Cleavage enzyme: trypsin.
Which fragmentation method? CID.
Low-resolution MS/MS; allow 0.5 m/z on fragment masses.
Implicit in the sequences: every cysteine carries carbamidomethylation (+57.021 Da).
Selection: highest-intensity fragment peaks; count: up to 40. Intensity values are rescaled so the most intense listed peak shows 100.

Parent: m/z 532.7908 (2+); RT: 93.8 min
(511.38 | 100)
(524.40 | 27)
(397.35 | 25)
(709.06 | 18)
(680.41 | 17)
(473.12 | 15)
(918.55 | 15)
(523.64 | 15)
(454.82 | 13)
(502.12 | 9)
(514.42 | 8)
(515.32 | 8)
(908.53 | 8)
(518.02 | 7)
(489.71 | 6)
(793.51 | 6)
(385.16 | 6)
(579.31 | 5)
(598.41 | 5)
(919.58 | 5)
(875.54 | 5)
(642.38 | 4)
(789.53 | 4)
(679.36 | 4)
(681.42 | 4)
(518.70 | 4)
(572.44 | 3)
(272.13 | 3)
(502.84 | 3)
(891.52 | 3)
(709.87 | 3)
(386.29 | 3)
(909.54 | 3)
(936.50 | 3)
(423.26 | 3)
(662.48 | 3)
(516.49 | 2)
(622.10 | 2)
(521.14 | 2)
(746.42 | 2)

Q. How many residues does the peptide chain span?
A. Number of residues: 8.

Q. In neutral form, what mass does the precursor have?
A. Using (m/z − 1.00728) × 2, the mass is 1063.567 Da.

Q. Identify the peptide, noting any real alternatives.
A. (+43.01)-LDLTRFEK (0.90)

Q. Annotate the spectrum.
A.
ion	m/z
y(6)++	397.35
y(5)	680.41
b(7)	918.55
prec-H2O++	523.64
y(7)++	454.82
y(7)	908.53
y(6)	793.51
b(3)	385.16
y(4)	579.31
b(7) M+1	919.58
b(5)	642.38
b(6)	789.53
y(5) M+1	681.42
b(2)	272.13
y(7)-NH3	891.52
y(7) M+1	909.54
y(3)	423.26
y(5)-H2O	662.48

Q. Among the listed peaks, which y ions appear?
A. y3, y4, y5, y6 and y7.

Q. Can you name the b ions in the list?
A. b2, b3, b5, b6 and b7.

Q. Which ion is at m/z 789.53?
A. Ion: b(6). m/z: 789.53. Corresponds to the first 6 residues (LDLTRF), charge 1+.

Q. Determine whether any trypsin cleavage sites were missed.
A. 1 altogether: after R5.